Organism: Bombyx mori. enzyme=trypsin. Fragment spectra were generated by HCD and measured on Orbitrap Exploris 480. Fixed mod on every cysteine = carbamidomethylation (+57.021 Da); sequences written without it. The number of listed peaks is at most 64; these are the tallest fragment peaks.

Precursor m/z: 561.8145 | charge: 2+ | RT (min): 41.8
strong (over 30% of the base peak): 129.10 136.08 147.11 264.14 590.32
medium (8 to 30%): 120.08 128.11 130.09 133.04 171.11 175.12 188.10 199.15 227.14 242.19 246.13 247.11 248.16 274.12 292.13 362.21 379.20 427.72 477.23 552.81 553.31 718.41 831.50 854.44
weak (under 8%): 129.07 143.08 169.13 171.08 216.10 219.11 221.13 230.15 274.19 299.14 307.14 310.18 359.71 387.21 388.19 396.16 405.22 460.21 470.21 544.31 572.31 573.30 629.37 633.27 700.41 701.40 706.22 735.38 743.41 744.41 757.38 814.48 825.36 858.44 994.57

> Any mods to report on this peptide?
No modification to report.

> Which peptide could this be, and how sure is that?
QYLKLDNTK - high, 99%

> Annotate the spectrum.
* 129.10 = y1-H2O
* 136.08 = Imm-Y
* 147.11 = y1
* 590.32 = y5
* 264.14 = a2
* 718.41 = y6
* 831.50 = y7
* 130.09 = y1-NH3
* 553.31 = precursor-NH3^2
* 274.12 = b2-H2O
* 552.81 = precursor-H2O^2
* 477.23 = y4
* 362.21 = y3
* 248.16 = y2
* 292.13 = b2
* 188.10 = internal NT-CO
* 242.19 = internal LK
* 387.21 = b3-H2O
* 216.10 = internal NT
* 572.31 = y5-H2O
* 405.22 = b3
* 743.41 = b6-H2O
* 629.37 = b5-NH3
* 858.44 = b7-NH3
* 230.15 = y2-H2O
* 994.57 = y8
* 359.71 = y6^2
* 814.48 = y7-NH3
* 460.21 = y4-NH3
* 701.40 = y6-NH3
* 700.41 = y6-H2O